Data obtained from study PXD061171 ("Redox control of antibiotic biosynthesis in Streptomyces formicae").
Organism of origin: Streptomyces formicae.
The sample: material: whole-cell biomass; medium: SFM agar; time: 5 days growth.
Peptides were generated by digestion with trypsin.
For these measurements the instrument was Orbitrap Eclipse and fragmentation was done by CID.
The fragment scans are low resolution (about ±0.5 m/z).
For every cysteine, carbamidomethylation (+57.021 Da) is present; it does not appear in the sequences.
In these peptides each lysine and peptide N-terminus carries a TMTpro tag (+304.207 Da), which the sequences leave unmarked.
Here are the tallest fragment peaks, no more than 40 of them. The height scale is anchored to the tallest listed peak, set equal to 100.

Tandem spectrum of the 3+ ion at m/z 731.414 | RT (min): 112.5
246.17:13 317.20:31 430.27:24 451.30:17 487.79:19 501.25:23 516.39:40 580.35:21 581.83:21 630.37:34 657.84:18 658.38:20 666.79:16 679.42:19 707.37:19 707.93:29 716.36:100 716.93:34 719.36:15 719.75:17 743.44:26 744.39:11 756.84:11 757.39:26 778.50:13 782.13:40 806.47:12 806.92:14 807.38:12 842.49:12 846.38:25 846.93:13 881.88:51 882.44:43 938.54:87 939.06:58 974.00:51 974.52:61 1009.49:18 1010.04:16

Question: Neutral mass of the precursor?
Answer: 2191.220 Da, the result of (m/z minus 1.00728) times 3.

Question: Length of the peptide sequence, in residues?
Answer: Residues: 19.

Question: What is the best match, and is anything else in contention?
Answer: TIGADLVGMSTVLEAIAAR - 0.99

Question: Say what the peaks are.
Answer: y2 at 246.17 | y3 at 317.20 | y4 at 430.27 | b7++ at 487.79 | y5 at 501.25 | y6 at 630.37 | y14++ or b12-H2O++ at 716.36 | y7 at 743.44 | b13++ at 782.13 | y8 at 842.49 | b14++ at 846.38 | b15++ at 881.88 | b16++ at 938.54 | b17++ at 974.00 | b18++ at 1009.49

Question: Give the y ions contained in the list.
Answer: y2, y3, y4, y5, y6, y7 and y8.

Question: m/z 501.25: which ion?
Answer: Peak at m/z 501.25, assigned y5: the last 5 residues (AIAAR), charge 1+.

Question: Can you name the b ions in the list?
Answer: b7, b13, b14, b15, b16, b17 and b18.

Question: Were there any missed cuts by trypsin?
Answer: It has none.